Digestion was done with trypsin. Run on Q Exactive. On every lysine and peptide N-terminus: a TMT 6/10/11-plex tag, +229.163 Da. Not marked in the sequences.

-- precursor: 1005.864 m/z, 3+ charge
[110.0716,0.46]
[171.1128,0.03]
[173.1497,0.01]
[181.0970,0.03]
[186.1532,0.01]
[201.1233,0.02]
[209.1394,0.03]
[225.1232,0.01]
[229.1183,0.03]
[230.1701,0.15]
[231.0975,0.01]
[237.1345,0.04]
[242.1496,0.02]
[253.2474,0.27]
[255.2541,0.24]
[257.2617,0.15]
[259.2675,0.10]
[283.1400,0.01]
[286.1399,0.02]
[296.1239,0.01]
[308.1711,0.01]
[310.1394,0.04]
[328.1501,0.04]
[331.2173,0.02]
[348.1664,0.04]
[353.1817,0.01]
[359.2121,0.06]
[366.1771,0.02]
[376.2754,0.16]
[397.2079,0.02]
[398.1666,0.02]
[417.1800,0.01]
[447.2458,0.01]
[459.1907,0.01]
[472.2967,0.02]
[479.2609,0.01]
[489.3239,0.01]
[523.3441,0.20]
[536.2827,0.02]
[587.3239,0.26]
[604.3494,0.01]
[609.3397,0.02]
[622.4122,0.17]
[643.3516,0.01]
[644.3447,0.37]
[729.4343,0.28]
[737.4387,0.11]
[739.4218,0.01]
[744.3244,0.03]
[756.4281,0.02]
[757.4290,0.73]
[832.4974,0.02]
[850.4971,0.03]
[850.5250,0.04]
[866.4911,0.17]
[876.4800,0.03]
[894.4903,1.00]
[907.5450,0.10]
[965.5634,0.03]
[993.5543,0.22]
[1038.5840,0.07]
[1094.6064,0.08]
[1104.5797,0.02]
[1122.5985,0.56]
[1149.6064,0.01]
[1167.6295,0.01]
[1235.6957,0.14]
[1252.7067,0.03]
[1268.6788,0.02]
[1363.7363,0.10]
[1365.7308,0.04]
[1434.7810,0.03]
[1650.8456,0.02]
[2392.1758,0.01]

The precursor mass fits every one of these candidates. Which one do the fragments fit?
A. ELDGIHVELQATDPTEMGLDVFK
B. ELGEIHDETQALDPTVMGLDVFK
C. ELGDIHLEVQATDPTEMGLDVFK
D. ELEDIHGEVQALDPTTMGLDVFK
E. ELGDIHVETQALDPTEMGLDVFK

A, which is ELDGIHVELQATDPTEMGLDVFK. Count the b and y ions that match: 21 for A, 9 for B, 19 for C, 9 for D and 18 for E.

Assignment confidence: 99%
Interpreted peaks: 110.0716 imm. H; 171.1128 int GI; 201.1233 int LD-CO; 209.1394 int HV-CO; 229.1183 int LD; 230.1701 tag ion; 231.0975 int TE; 237.1345 int HV; 242.1496 int LQ; 286.1399 int LDG; 308.1711 int GIH; 310.1394 int PTE-H2O; 328.1501 int PTE; 331.2173 a1; 348.1664 int HVE-H2O; 359.2121 b1; 366.1771 int HVE; 376.2754 y1; 417.1800 int MGLD; 459.1907 int PTEM; 472.2967 b2; 479.2609 int IHVE; 523.3441 y2; 587.3239 b3; 609.3397 b9-H2O++; 622.4122 y3; 644.3447 b4; 729.4343 a5; 737.4387 y4; 739.4218 b5-H2O; 757.4290 b5; 850.5250 y5; 866.4911 a6; 876.4800 b6-H2O; 894.4903 b6; 907.5450 y6; 965.5634 a7; 993.5543 b7; 1038.5840 y7; 1094.6064 a8; 1104.5797 b8-H2O; 1122.5985 b8; 1149.6064 y8-H2O; 1167.6295 y8; 1268.6788 y9; 1363.7363 b10; 1365.7308 y10; 1434.7810 b11; 1650.8456 b13